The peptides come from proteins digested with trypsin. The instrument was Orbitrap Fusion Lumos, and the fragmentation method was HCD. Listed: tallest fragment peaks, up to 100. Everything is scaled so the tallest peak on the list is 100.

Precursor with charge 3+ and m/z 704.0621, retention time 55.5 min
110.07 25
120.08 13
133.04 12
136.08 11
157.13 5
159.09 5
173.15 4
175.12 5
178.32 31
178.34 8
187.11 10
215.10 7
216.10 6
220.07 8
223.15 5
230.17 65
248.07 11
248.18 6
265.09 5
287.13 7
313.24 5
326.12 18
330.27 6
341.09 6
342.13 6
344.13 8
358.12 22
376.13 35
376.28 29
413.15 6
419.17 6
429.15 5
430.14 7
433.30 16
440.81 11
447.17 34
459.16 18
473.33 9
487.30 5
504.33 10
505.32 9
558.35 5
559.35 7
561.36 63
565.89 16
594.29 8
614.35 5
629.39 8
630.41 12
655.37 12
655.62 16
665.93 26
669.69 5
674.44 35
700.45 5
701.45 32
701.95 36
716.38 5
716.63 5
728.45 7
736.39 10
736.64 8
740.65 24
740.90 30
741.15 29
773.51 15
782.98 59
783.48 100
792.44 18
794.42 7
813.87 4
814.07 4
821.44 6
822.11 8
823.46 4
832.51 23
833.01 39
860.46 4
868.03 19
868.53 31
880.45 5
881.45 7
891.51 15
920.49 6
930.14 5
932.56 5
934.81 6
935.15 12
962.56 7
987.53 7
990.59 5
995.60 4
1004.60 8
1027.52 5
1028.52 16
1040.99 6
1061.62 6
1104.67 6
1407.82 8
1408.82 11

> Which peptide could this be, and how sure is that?
C[+57.0215]SQAVYAAEK[+229.1629]VIGAGK[+229.1629] [very high, 99%]

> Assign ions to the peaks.
376.28 [y1]; 433.30 [y2]; 504.33 [y3]; 561.36 [y4]; 674.44 [y5]; 773.51 [y6]; 565.89 [y7++]; 630.41 [y8++]; 665.93 [y9++]; 701.45 [y10++]; 782.98 [y11++]; 832.51 [y12++]; 868.03 [y13++]; 248.07 [b2]; 376.13 [b3]; 447.17 [b4]; 358.12 [b3-H2O]; 429.15 [b4-H2O]; 430.14 [b4-NH3]; 133.04 [a1]; 220.07 [a2]; 419.17 [a4]; 287.13 [int(SQA)]; 629.39 [int(AAEK[+229.1629])]; 136.08 [immonium Y]; 230.17 [whole tag]; 701.95 [y10++ M+1]; 783.48 [y11++ M+1]; 833.01 [y12++ M+1]; 868.53 [y13++ M+1]

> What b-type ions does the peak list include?
b2, b3 and b4.

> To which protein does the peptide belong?
Cysteine and glycine-rich protein 1 (CSRP1, P21291), residues 122 to 137.

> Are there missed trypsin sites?
It contains 1, located after K10.

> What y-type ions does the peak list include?
y1, y2, y3, y4, y5, y6, y7, y8, y9, y10, y11, y12 and y13.